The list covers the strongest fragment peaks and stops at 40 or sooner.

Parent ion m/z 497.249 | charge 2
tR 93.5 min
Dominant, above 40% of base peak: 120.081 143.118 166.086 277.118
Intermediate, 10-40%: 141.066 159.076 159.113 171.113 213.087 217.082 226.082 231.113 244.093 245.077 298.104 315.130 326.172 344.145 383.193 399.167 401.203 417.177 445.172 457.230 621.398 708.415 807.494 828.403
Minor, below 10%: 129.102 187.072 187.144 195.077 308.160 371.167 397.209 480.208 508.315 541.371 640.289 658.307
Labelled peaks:
| m/z | ion |
|---|---|
| 166.086 | y1 |
| 480.208 | y4 |
| 171.113 | b2 |
| 401.203 | b4 |
| 828.403 | b8 |
| 277.118 | y2-18 |
| 383.193 | b4-18 |
| 143.118 | a2 |
| 226.082 | int(NE-18) |
| 244.093 | int(NE) |
| 315.130 | int(ANE) |
| 120.081 | immonium F |
ID: GIETIANEF (99%)
Modifications: none
Monoisotopic mass: 992.4815 Da
Intensity explained: 58%
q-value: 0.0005
Organism: Homo sapiens

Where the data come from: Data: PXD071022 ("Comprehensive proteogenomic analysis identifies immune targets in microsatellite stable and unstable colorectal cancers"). organism=Homo sapiens. Sample conditions: material: primary tumor tissue (large intestine); clinical group: colorectal adenocarcinoma; extract: HLA class I peptides (W6/32 immunoprecipitation). Digestion protocol: none (no protease). Analysis was carried out on Orbitrap Ascend.